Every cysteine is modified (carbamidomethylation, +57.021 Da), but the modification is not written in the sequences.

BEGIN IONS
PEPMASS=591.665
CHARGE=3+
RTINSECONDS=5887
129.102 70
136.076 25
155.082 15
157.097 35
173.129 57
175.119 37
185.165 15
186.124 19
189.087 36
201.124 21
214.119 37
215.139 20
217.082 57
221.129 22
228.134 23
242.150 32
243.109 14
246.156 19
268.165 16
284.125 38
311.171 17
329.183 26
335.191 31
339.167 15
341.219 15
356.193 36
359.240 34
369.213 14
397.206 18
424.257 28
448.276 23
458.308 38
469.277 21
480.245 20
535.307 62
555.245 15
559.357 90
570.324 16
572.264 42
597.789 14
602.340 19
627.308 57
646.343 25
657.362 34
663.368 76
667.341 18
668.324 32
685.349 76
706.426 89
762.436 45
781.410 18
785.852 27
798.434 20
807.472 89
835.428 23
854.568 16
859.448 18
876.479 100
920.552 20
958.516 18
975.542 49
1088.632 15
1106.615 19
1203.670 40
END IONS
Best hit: GVATLQPGEITFTVLAR - 0.90
Theoretical neutral mass: 1771.9832 Da | Intensity explained: 39% | Bonds covered: 13 of 16 | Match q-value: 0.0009 | Neutral mass: 1771.973 Da | Residues whose order the peaks leave open: G1-V2, L5-Q6, G8-E9
Ion assignments: y1 175.119 | y2 246.156 | y3 359.240 | y4 458.308 | y5 559.357 | y6 706.426 | y7 807.472 | y8 920.552 | y10 1106.615 | y11 1203.670 | y11^2 602.340 | b2 157.097 | b3 228.134 | b4 329.183 | b6 570.324 | y12-H2O^2 657.362 | b4-H2O 311.171 | b5-H2O 424.257 | b9-H2O 835.428 | a2 129.102 | int. PGE 284.125 | int. PGEI 397.206

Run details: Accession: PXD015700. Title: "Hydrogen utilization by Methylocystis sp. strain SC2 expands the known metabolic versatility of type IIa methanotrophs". The material is from Methylocystis hydrogenophila. Sample conditions: strain: SC2; material: cells. Proteins were proteolysed with trypsin. The mass spectrometer was Q Exactive.